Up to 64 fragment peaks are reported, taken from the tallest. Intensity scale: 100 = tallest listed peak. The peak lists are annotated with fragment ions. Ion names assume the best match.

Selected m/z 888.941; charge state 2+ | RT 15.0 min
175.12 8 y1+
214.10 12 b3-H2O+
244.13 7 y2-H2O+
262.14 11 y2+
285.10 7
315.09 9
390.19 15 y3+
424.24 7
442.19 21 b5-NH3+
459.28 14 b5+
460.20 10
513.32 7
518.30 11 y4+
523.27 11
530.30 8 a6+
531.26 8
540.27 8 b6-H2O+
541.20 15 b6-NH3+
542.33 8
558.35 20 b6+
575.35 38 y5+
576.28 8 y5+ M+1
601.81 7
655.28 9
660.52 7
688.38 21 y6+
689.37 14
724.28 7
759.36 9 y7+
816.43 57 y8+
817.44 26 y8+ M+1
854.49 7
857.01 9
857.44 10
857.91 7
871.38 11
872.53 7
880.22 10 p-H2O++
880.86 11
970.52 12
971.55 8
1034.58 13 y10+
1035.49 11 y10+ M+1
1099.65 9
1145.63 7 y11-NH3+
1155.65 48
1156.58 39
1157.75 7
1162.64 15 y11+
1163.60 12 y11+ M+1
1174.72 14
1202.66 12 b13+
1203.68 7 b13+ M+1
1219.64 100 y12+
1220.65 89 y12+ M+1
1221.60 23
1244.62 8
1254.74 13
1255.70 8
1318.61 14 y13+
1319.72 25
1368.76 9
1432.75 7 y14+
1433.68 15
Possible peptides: {"GSSLNVGQM(+15.99)AGALGQQSR": "firm"}
Modifications: oxidation on M9
Calculated monoisotopic mass: 1775.8584 Da
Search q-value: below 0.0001
Measured neutral mass: 1775.867 Da

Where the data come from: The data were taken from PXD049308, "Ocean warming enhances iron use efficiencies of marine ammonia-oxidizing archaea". The biological source of the sample is Nitrosopumilus maritimus SCM1. Recorded for this sample: strain: SCM1; material: whole cells; medium: trace metal clean medium with 1 mM ammonia. Cleaved with trypsin. What were the spectra measured on? Orbitrap Fusion. MS2 resolution: low (0.5 m/z tolerance).